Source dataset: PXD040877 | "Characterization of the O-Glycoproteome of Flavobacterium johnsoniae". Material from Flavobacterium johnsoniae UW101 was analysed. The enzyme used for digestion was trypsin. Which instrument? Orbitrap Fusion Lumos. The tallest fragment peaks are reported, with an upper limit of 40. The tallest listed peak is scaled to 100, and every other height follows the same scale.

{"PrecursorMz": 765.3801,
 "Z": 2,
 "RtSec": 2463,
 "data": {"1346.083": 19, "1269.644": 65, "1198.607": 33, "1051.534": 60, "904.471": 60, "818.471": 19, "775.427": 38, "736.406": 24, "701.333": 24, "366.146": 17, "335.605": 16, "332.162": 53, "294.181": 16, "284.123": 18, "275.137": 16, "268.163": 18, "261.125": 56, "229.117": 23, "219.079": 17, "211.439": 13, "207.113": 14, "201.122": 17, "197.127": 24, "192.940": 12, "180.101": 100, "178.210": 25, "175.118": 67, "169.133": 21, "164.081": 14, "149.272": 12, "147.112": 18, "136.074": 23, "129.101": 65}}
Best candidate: IM(ox)AFFESLGLTER 0.99
Molecular formula: C69H108N16O21S
Monoisotopic mass: 1528.7596 Da
Precursor error: -9.1 ppm
Bond coverage: 6 of 12
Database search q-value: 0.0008
Organism: Flavobacterium johnsoniae
Precursor neutral mass: 1528.746 Da
Order taken from the database: I1-M2, S7-E12
What each peak is:
| m/z | ion |
|---|---|
| 175.118 | y1 |
| 775.427 | y7 |
| 904.471 | y8 |
| 1051.534 | y9 |
| 1198.607 | y10 |
| 1269.644 | y11 |
| 261.125 | b2 |
| 332.162 | b3 |
| 197.127 | b2-CH4SO |
| 268.163 | b3-CH4SO |
| 201.122 | internal SL |
| 219.079 | internal M(ox)A |
| 366.146 | internal M(ox)AF |